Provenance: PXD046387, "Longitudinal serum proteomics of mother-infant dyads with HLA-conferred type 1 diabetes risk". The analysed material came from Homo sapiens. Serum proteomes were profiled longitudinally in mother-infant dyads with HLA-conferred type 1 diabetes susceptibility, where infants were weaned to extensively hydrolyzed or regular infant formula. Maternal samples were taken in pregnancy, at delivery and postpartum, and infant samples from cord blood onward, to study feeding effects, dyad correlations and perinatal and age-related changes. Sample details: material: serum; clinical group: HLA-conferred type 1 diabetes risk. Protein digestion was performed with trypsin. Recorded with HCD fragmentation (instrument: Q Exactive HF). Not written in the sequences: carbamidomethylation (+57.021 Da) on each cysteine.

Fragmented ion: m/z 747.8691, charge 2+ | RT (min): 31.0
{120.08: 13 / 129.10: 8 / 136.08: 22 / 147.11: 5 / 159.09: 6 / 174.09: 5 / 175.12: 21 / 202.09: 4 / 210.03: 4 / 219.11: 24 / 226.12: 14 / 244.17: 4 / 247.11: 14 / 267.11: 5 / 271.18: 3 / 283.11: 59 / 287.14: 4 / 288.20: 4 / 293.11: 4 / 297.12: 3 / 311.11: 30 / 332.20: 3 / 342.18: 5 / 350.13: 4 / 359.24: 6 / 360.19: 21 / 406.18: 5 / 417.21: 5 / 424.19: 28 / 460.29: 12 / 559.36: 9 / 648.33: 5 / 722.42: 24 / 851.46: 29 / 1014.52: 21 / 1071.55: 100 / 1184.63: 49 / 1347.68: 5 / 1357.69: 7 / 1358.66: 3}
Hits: {"M(+15.99)YLGYEYVTAIR": 0.99}
Elemental formula: C69H103N15O20S
Intensity explained: 79%
Cleavages seen: 10 of 11
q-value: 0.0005
Source protein: Serotransferrin (TF, P02787)
Position in protein: 332-343
Residues whose order the peaks leave open: M1-Y2
Matched peaks:
* 175.12 = y1
* 288.20 = y2
* 359.24 = y3
* 460.29 = y4
* 559.36 = y5
* 722.42 = y6
* 851.46 = y7
* 1014.52 = y8
* 1071.55 = y9
* 1184.63 = y10
* 311.11 = b2
* 424.19 = b3
* 271.18 = y2-NH3
* 247.11 = b2-CH4SO
* 360.19 = b3-CH4SO
* 406.18 = b3-H2O
* 417.21 = b4-CH4SO
* 283.11 = a2
* 293.11 = int. YE
* 350.13 = int. GYE
* 136.08 = imm. Y